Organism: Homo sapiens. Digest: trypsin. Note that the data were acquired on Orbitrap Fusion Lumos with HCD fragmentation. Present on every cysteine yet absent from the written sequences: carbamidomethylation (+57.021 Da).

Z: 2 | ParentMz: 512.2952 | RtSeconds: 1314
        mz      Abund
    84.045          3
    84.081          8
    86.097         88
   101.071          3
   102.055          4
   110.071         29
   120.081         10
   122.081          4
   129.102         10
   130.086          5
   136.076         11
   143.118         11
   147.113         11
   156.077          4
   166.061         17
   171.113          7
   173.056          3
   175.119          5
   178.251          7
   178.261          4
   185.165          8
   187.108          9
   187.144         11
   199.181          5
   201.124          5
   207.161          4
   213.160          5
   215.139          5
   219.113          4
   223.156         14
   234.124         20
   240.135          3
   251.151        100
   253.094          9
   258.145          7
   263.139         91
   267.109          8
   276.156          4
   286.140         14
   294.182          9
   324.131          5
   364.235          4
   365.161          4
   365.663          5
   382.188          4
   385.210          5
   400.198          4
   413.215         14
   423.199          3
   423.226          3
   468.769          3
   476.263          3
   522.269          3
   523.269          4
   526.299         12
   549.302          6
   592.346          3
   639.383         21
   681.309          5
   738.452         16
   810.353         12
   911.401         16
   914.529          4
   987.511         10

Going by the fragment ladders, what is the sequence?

With m/z 512.2952 and charge 2+, the precursor has a neutral mass of 1022.576 Da.

y-ion ladder, read starting at the C-terminus, from H2O plus a proton (19.018):
y1 147.113: +128.095 = K
y2 276.156: +129.043 = E
y3 413.215: +137.059 = H
y4 526.299: +113.084 = L/I
y5 639.383: +113.084 = L/I
y6 738.452: +99.069 = V
Intact peptide (MH+) less the final y ion: 285.13 = perhaps E + R, or V + W (order unknown)

b ions read from the N-terminal end; the starting point is a proton (1.007):
b2 173.056: +172.049 = perhaps D + G (order unknown)
b3 286.140: +113.084 = L/I
b4 385.210: +99.070 = V

That gives [gap 172.049]LVLLHEK; these steps do not settle the rest. Leu and Ile weigh the same, so both are written L.

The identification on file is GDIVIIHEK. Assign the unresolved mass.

172.049 Da is GD, whose residues add up to 172.048.
Calculated mass 1022.576 Da; observed 1022.576 Da.

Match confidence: 0.99
Fragment ions:
y1	147.113
y2	276.156
y3	413.215
y4	526.299
y5	639.383
y6	738.452
b2	173.056
b3	286.140
b4	385.210
y1-H2O	129.102
y1-NH3	130.086
a3	258.145
internal IIH	364.235
Imm-E-H2O	84.045
Imm-K-NH3	84.081
Imm-L/I	86.097
Imm-E	102.055
Imm-H	110.071